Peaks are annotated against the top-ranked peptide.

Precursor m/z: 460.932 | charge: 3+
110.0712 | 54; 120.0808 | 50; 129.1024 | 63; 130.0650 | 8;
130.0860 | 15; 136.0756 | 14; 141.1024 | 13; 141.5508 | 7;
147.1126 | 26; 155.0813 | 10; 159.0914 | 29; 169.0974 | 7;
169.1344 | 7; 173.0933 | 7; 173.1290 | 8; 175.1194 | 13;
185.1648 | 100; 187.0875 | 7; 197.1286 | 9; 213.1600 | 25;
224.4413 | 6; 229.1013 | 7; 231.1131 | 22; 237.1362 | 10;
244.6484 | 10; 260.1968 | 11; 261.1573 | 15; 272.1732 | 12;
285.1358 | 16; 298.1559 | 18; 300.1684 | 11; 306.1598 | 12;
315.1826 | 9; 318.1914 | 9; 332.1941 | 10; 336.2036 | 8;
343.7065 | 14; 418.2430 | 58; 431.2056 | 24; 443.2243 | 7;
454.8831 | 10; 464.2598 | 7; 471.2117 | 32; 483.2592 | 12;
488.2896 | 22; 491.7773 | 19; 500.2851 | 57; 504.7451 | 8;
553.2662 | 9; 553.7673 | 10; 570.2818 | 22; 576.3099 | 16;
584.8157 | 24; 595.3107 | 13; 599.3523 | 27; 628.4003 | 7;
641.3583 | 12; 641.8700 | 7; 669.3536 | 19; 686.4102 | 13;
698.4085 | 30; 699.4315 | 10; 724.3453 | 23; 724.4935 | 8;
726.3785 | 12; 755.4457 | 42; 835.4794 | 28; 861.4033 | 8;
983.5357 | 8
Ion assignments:
- 110.0712: immonium H
- 120.0808: immonium F
- 129.1024: y1-H2O+
- 130.0860: y1-NH3+
- 141.1024: int. PA-CO
- 147.1126: y1+
- 159.0914: immonium W
- 169.0974: int. PA
- 169.1344: int. VP-CO
- 185.1648: a2+
- 197.1286: int. VP
- 213.1600: b2+
- 237.1362: int. HV
- 261.1573: y2+
- 285.1358: int. FH
- 300.1684: int. IW
- 332.1941: y3+
- 336.2036: int. HVV
- 418.2430: y8++
- 471.2117: int. WFH
- 483.2592: y5-NH3+
- 491.7773: y9++
- 500.2851: y5+
- 570.2818: int. WFHV
- 576.3099: y10-NH3++
- 584.8157: y10++
- 599.3523: y6+
- 641.3583: y11++
- 835.4794: y8+
ID: VIWFHVVPAANK - 99%
Theoretical neutral mass: 1379.7714 Da
Explained intensity: 61%
Backbone bonds with an ion: 9 of 11
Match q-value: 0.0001
Protein match: Partitioning defective 3 homolog (Pard3, Q99NH2)
Residues: 352-363
Protein's organism: Mus musculus
Neutral mass: 1379.774 Da
Order not fixed by the main ion series: H5-V6, P8-A9

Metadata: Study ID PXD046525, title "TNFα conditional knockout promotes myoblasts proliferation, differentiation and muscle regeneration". Organism(s): Mus musculus. Sample conditions: material: primary myoblasts; genotype: floxed control (Tnf flox); time: 2 days differentiation; extract: cytoplasmic protein fraction. Digest: trypsin. MS2 spectra: HCD, acquired on Orbitrap Exploris 480.